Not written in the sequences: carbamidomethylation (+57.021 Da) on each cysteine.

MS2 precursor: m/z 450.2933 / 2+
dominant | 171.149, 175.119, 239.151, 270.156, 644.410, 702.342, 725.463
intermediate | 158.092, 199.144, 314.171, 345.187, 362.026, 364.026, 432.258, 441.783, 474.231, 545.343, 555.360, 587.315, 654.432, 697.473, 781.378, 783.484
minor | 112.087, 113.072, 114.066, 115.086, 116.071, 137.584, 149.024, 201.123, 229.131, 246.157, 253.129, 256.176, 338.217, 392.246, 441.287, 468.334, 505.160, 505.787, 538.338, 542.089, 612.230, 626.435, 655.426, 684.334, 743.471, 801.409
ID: VRVLSVAR (near certain, 99%)
Chemical formula: C39H74N14O10
Mass error: +0.9 ppm
Bonds covered: 6 of 7
From protein: Cytosolic arginine sensor for mTORC1 subunit 1 (CASTOR1, Q8WTX7)
Location: 10-17
Residues the ladder does not order: V1-R2
Peak assignments:
y6: 644.410
y1: 175.119
b2-NH3: 239.151
b7: 725.463
b6: 654.432
y5: 545.343
p-NH3++: 441.783
b5: 555.360
y1-NH3: 158.092
y7-NH3: 783.484
a7: 697.473
y4: 432.258
y2-NH3: 229.131
p-H2O++: 441.287
b2: 256.176
y7-NH3++: 392.246
a6: 626.435
b4: 468.334
b5-NH3: 538.338
internal-LS: 201.123
R-NH3 immonium: 112.087
b3-NH3: 338.217
y2: 246.157

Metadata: Sample from Homo sapiens. Protease: trypsin. Fragmentation technique: HCD.